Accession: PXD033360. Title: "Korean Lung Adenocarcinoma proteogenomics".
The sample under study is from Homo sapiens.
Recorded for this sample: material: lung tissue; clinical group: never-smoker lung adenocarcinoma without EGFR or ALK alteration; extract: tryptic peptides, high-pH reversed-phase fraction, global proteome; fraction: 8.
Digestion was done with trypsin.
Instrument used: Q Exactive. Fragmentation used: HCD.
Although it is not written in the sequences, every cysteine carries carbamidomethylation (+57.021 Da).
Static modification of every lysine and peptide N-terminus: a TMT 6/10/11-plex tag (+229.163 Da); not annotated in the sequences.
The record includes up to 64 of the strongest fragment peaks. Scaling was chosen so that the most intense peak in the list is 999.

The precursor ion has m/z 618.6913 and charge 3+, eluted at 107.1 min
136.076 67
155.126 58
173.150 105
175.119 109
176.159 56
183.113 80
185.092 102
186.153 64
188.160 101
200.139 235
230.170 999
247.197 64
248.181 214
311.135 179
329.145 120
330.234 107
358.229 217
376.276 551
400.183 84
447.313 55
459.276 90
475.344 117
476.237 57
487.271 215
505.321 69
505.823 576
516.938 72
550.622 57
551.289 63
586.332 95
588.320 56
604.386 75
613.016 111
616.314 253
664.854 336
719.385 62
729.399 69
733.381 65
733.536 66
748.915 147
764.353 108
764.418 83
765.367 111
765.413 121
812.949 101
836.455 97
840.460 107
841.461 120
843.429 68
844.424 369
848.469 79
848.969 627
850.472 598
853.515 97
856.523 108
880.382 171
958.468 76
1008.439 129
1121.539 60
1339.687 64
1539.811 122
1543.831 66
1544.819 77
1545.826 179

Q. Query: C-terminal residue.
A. Lysine [K].

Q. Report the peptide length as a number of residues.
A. 9 residues in total.

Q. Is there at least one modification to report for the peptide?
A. Negative.

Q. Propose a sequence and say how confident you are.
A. QEEIDNYKK
Probability: 99%

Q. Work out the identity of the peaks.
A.
- 376.276: y1
- 733.536: y2
- 505.823: y4^2
- 748.915: y8^2
- 358.229: b1
- 487.271: b2
- 616.314: b3
- 729.399: b4
- 844.424: b5
- 958.468: b6
- 1121.539: b7
- 330.234: a1
- 459.276: a2
- 588.320: a3
- 613.016: precursor-NH3^3
- 136.076: immonium Y
- 230.170: intact tag

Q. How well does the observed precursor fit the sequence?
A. Referenced to the computed m/z of 618.6907, the error is +0.9 ppm.

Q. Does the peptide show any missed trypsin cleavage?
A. 1 altogether: after K8.

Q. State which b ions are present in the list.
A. b1, b2, b3, b4, b5, b6 and b7.

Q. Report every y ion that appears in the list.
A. y1, y2, y4 and y8.